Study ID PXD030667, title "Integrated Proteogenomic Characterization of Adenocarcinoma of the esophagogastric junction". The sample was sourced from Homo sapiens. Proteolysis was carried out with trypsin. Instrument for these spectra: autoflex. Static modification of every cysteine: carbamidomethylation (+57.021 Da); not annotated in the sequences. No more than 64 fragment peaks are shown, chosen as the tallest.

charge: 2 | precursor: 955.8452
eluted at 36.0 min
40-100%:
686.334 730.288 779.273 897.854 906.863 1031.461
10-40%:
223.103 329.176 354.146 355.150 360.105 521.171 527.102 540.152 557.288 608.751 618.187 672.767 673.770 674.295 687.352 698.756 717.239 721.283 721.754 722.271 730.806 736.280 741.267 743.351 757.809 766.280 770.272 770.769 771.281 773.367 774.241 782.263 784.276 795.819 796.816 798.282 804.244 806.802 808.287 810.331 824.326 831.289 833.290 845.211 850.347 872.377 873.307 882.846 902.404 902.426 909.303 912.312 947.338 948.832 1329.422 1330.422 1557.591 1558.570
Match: VEAKEESEES(+79.97)DEDMGF [0.99]
Chemical formula: C74H112N17O38PS; Theoretical neutral mass: 1909.6813 Da; Share of listed intensity explained: 53%; Cleavages seen: 9 of 15; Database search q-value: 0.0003
Ions assigned:
  223.103 y(2)
  354.146 y(3)
  360.105 internal-DED
  527.102 internal-S(+79.97)DED
  557.288 b(5)
  672.767 b(12)-H3PO4(2+)
  686.334 b(6)
  721.754 b(12)(2+)
  730.288 b(13)-H3PO4(2+)
  770.272 b(13)-H2O(2+)
  770.769 b(13)-NH3(2+)
  773.367 b(7)
  779.273 b(13)(2+)
  782.263 y(7)-H3PO4
  795.819 b(14)-H3PO4(2+)
  824.326 b(15)-H3PO4(2+)
  833.290 y(14)-NH3(2+)
  873.307 b(15)(2+)
  902.404 b(8)
  906.863 parent-H3PO4(2+)
  947.338 parent-NH3(2+)
  1031.461 b(9)